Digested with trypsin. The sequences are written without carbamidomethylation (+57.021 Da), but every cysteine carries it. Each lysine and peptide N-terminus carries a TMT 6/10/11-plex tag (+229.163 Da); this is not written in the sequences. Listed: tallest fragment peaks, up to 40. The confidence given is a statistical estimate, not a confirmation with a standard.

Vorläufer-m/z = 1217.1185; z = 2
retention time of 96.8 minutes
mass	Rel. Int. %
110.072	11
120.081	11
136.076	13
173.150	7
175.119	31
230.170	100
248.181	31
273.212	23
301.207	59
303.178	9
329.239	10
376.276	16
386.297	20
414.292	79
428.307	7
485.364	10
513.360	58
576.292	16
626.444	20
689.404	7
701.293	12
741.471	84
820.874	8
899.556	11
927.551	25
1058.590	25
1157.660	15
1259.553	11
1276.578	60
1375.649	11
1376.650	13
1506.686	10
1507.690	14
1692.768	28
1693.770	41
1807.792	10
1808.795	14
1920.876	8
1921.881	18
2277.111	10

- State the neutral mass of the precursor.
  2432.222 Da; that is (m/z − 1.00728) times 2.

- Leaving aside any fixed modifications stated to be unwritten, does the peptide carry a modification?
  No, none.

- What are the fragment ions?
  y1 (175.119), whole tag (230.170), a1 (273.212), b1 (301.207), y2 (303.178), a2 (386.297), b2 (414.292), a3 (485.364), b3 (513.360), y4 (576.292), b4 (626.444), b5 (741.471), a6 (899.556), b6 (927.551), b7 (1058.590), b8 (1157.660), y11-NH3 (1259.553), y11 (1276.578), y12 (1375.649), y12 M+1 (1376.650), y13 (1506.686), y13 M+1 (1507.690), y14 (1692.768), y14 M+1 (1693.770), y15 (1807.792), y15 M+1 (1808.795), y16 (1920.876)

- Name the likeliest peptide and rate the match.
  {"ALVLDWMVPGCSGLEICQR": "99%"}

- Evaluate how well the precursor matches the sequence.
  Error +0.3 ppm vs. calculated m/z 1217.1181.